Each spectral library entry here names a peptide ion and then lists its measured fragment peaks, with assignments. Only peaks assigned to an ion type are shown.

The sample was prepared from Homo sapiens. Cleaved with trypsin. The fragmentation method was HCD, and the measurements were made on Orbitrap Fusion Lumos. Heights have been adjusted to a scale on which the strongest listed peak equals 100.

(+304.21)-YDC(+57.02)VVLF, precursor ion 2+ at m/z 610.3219
120.081 17 F immonium
136.076 3 Y immonium
166.086 7 y1
185.164 8 internal VL-CO
213.160 2 internal VL
279.170 20 y2
305.214 9 intact tag
440.282 2 a1
468.277 18 b1
583.304 29 b2
715.339 11 a3
743.334 100 b3
814.408 32 a4
842.402 96 b4
913.476 7 a5
941.471 34 b5
1054.556 2 b6
Est. probability: 98%

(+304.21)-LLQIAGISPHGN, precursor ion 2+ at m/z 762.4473
110.071 27 H immonium
207.124 38 internal PH-CO
235.119 59 internal PH
292.140 12 internal PHG
305.214 32 intact tag
322.150 17 internal SPH
327.141 77 y3
390.303 10 a1
406.183 41 y4-H2O
418.299 59 b1
424.194 69 y4
511.225 31 y5
531.382 47 b2
659.441 85 b3
667.909 32 b10++
681.331 21 y7
696.418 22 b11++
753.932 15 precursor-NH3++
772.526 69 b4
843.563 70 b5
865.456 14 y9
900.584 100 b6
985.672 16 a7
1013.667 50 b7
1072.709 12 a8
1082.692 31 b8-H2O
1100.699 48 b8
Est. probability: 99%

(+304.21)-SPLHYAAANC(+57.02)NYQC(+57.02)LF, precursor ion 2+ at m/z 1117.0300
392.246 64 b1
402.180 9 internal QC(+57.02)L
439.200 12 y3
549.248 13 y4-H2O
558.312 25 b8++
574.388 18 a3
602.383 65 b3
615.334 19 b9++
695.348 25 b10++
695.849 29 b10++ 13C
711.447 28 a4
739.442 100 b4
743.858 13 b11-NH3++
744.359 14 b11-NH3++ 13C
752.370 37 b11++
825.393 9 b12-NH3++
825.890 17 b12-NH3++ 13C
833.902 35 b12++
874.510 20 a5
897.932 13 b13++
902.505 56 b5
973.541 64 b6
1044.579 46 b7
1229.661 20 b9
1230.663 24 b9 13C
Est. probability: 99%